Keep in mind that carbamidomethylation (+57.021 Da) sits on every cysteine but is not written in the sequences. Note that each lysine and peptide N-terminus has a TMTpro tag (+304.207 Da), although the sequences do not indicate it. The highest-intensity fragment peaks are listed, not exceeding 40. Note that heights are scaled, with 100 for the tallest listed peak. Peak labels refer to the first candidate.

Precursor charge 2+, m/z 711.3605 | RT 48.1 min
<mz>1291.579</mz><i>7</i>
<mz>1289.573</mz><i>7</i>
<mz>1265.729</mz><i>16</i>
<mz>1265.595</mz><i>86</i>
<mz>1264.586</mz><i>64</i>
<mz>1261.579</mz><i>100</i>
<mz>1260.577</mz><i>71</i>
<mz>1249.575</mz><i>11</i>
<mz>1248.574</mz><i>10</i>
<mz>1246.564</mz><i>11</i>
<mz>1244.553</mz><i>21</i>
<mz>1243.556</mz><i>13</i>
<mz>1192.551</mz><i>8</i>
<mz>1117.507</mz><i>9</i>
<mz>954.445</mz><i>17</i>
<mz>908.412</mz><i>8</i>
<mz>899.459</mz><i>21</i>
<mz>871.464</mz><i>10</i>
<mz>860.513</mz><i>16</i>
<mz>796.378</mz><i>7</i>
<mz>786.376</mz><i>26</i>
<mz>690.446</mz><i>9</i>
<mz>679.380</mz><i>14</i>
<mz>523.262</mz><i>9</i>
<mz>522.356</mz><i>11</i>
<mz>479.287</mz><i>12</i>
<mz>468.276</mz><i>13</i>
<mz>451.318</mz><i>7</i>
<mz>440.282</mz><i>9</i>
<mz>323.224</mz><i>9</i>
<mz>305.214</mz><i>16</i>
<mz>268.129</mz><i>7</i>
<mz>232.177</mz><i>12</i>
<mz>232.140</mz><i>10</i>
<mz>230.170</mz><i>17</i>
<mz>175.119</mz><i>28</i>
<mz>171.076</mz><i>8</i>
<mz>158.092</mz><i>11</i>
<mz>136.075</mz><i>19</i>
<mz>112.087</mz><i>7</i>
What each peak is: 175.119: y1, 232.140: y2, 523.262: y4, 796.378: y6, 954.445: y8, 468.276: b1, 786.376: b4, 899.459: b5, 158.092: y1-NH3, 440.282: a1, 871.464: a5, 112.087: immonium R-NH3, 136.075: immonium Y, 305.214: whole tag
Likeliest peptide: YGTCIYQGR - high
Modified residues: only the fixed ones | Chemical formula: C56[13C]7H97N15[15N]2O18S | Calculated mass: 1420.7094 Da | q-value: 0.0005 | Precursor neutral mass: 1420.706 Da

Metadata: Organism of origin: Homo sapiens. Proteins were cut into peptides with trypsin. Fragmentation was carried out by HCD, with Orbitrap Exploris 480 as the instrument.